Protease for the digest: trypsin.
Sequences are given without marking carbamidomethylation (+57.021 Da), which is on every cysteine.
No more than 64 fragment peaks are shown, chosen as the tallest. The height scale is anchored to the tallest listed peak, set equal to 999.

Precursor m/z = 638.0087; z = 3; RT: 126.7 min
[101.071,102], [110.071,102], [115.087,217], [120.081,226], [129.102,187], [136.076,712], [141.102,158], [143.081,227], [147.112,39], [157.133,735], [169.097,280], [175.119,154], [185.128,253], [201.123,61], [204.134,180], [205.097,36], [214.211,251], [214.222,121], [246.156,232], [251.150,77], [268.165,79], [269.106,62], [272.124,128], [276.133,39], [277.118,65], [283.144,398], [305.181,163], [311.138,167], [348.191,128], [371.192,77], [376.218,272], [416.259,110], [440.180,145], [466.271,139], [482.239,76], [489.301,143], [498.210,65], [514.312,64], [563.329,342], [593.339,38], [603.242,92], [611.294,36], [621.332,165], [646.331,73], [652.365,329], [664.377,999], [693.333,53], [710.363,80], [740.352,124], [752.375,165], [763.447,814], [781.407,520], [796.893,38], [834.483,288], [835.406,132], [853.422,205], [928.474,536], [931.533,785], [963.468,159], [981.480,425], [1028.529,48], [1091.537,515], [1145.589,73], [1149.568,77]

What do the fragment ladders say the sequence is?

The precursor's neutral mass is 1911.004 Da, given m/z 638.0087 and charge 3+.

y series | from C-terminus | start H2O + H+ (19.018):
y1 175.119: +156.101 = R
y3 416.259: +241.140 = tentatively L/I + Q, order unknown
y4 563.329: +147.070 = F
y5 664.377: +101.048 = T
y6 763.447: +99.070 = V
y7 834.483: +71.036 = A
y8 931.533: +97.050 = P
End of the y ladder to MH+: 980.48 = a stretch that the mass alone does not identify

The b series goes from the N-terminus, and its starting value is a proton (1.007):
b2 143.081: +142.074 = a mass that would fit A + A
b3 272.124: +129.043 = E
b4 371.192: +99.068 = V
b6 621.332: +250.140 = tentatively H + L/I, order unknown
b7 752.375: +131.043 = M
b8 853.422: +101.047 = T
b9 981.480: +128.058 = Q
b11 1149.568: +168.088 = tentatively A + P, order unknown

Sequence with mass gaps: [142.074]EV[250.140]MTQPAVTF[241.140]R.

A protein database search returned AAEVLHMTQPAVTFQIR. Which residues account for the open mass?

- AA: calculated 142.074, observed 142.074
- LH: calculated 250.143, observed 250.140
- QI: calculated 241.143, observed 241.140
Calculated mass 1911.004 Da; observed 1911.004 Da.

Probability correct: 0.99
Peaks accounted for:
101.071 → immonium Q
110.071 → immonium H
115.087 → a2
120.081 → immonium F
141.102 → PA-CO internal
143.081 → b2
169.097 → PA internal
175.119 → y1
201.123 → VT internal
251.150 → LH internal
268.165 → PAV internal
269.106 → HM internal
272.124 → b3
276.133 → FQ internal
348.191 → VTF internal
371.192 → b4
416.259 → y3
466.271 → y8++
482.239 → b9-H2O++
498.210 → HMTQ internal
563.329 → y4
593.339 → a6
621.332 → b6
664.377 → y5
752.375 → b7
763.447 → y6
834.483 → y7
835.406 → b8-H2O
853.422 → b8
931.533 → y8
963.468 → b9-H2O
981.480 → b9
1149.568 → b11